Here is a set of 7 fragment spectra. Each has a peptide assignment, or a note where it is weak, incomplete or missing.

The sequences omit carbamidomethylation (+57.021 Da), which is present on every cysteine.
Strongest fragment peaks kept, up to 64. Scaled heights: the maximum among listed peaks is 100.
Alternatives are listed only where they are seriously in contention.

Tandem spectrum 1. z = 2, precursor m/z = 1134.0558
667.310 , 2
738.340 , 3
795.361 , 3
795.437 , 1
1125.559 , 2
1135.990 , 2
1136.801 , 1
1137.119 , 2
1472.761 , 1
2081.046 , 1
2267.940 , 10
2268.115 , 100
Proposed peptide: GEGGPP[Oxidation]GVAGPPGGSGPAGPP[Oxidation]GPQGVK
ID confidence: 30%
Fragment matches: 667.310 is b(8); 738.340 is b(9); 795.361 is b(10); 795.437 is y(8); 1125.559 is p-NH3(2+); 1472.761 is y(17); 2081.046 is y(25)

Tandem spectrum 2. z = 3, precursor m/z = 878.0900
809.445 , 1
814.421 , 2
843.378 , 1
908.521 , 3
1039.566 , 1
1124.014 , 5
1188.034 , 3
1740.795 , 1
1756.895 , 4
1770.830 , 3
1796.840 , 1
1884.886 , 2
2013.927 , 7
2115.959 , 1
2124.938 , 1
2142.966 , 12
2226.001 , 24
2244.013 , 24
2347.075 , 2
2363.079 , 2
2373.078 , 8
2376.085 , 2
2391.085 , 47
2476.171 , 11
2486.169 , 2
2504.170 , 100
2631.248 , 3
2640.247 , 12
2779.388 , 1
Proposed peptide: unidentified

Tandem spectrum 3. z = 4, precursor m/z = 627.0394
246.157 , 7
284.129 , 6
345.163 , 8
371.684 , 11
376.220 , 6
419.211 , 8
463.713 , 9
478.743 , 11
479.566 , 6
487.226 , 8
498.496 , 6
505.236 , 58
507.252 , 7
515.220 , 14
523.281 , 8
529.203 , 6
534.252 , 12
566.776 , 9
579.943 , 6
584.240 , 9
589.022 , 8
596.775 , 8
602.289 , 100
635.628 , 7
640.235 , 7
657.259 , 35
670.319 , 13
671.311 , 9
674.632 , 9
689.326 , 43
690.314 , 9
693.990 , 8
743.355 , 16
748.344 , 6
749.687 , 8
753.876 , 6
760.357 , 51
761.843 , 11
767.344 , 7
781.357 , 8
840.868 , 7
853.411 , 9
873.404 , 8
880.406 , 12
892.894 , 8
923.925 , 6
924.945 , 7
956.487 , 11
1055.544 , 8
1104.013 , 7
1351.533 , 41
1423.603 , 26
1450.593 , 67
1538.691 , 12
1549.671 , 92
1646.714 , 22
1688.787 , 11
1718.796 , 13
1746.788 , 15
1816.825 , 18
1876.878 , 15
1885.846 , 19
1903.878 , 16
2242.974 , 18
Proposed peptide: FNEEHIPDSPFVVPVASPSGDAR and a calcium ion in place of two protons (+37.947 Da), position not fixed by the fragments
ID confidence: 40%
Fragment matches: 246.157 is y(2); 345.163 is y(7)(2+); 371.684 is y(8)-H2O(2+); 478.743 is y(10)(2+); 487.226 is y(5)-H2O; 505.236 is y(5); 602.289 is y(6); 640.235 is b(5)-NH3; 657.259 is b(5); 671.311 is y(7)-H2O; 689.326 is y(7); 760.357 is y(8); 873.404 is b(15)(2+); 924.945 is y(18)(2+); 956.487 is y(10); 1055.544 is y(11); 1351.533 is b(11); 1450.593 is b(12); 1549.671 is b(13); 1646.714 is b(14); 1718.796 is y(17)-NH3; 1816.825 is b(16); 1885.846 is b(17)-H2O; 1903.878 is b(17); 2242.974 is b(21)-NH3

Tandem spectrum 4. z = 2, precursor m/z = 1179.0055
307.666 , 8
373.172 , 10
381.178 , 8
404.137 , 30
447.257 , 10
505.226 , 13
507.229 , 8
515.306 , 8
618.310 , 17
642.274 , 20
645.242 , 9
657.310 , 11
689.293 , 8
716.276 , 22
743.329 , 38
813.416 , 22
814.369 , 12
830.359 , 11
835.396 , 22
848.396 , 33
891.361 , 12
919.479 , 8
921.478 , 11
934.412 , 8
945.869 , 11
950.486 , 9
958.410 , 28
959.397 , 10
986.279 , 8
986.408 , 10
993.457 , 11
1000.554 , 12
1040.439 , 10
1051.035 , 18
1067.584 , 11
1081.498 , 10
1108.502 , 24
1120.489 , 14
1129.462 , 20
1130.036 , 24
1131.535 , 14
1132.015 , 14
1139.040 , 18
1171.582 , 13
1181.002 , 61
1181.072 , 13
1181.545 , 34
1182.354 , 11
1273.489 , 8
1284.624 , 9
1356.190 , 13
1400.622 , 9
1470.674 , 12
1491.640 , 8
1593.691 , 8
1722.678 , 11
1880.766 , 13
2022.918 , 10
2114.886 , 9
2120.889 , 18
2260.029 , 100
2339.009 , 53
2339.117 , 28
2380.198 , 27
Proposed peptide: VHS[Phospho]PSGALEECYVTEIDQDK
ID confidence: 85%
Fragment matches: 373.172 is y(3)-NH3; 404.137 is b(3); 505.226 is y(4); 618.310 is y(5); 645.242 is b(6); 716.276 is b(7); 848.396 is y(7); 958.410 is b(9); 1129.462 is y(19)(2+); 1130.036 is p-H3PO4(2+); 2022.918 is y(18)-H3PO4; 2120.889 is y(18)

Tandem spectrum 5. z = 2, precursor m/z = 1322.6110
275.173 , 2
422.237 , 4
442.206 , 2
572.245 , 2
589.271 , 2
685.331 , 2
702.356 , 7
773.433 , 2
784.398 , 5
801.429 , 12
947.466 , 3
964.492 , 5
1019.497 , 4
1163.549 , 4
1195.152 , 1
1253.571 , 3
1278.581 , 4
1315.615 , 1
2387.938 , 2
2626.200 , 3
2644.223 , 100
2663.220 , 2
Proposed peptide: ANQQFLVYCEIDGSGN[Ammonia-loss]GWTVFQK
ID confidence: 65%
Fragment matches: 275.173 is y(2); 422.237 is y(3); 442.206 is b(4); 572.245 is b(5)-NH3; 589.271 is b(5); 685.331 is b(6)-NH3; 702.356 is b(6); 773.433 is a(7); 784.398 is b(7)-NH3; 801.429 is b(7); 947.466 is b(8)-NH3; 964.492 is b(8); 1019.497 is y(9); 1163.549 is y(11); 1253.571 is b(10); 1278.581 is y(12); 2644.223 is p

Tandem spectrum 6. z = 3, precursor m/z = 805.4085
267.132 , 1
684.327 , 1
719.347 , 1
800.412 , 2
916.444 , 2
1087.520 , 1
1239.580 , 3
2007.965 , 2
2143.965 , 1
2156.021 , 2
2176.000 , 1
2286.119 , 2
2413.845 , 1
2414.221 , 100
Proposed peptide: KINESTQN[Deamidated]WHQLENIGNFIK
ID confidence: 45%
Also possible: KIN[Deamidated]ESTQNWHQLENIGNFIK - 30%; KINESTQ[Deamidated]NWHQLENIGNFIK - 10%
These differ only in where the modification sits.
Fragment matches under the best match: 684.327 is b(11)(2+); 916.444 is b(8); 1239.580 is b(10); 2007.965 is b(17); 2156.021 is y(18)-NH3; 2286.119 is y(19); 2414.221 is p

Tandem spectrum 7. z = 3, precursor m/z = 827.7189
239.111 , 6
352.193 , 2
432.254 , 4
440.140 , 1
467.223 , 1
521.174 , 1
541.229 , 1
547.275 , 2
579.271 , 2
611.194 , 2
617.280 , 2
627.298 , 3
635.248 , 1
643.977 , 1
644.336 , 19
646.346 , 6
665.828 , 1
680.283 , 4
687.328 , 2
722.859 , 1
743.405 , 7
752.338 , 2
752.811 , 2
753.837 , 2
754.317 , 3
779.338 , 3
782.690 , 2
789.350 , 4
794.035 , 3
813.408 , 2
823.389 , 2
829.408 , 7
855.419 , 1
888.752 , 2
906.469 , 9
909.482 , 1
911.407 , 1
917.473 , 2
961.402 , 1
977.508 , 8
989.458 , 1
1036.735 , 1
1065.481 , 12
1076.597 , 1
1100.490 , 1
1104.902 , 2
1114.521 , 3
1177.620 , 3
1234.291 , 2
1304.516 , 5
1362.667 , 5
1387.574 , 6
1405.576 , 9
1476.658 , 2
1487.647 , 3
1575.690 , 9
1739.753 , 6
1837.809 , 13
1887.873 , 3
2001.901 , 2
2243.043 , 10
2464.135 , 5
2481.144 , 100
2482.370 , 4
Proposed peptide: unknown

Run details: Taxon: Homo sapiens. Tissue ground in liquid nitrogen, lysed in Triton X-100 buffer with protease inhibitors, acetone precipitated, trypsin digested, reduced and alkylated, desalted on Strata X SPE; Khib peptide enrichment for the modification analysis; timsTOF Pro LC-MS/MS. Protein cleavage by trypsin. Source instrument: timsTOF Pro. The peak lists were processed by MaxQuant, which moves fragments of known charge to their 1+ m/z.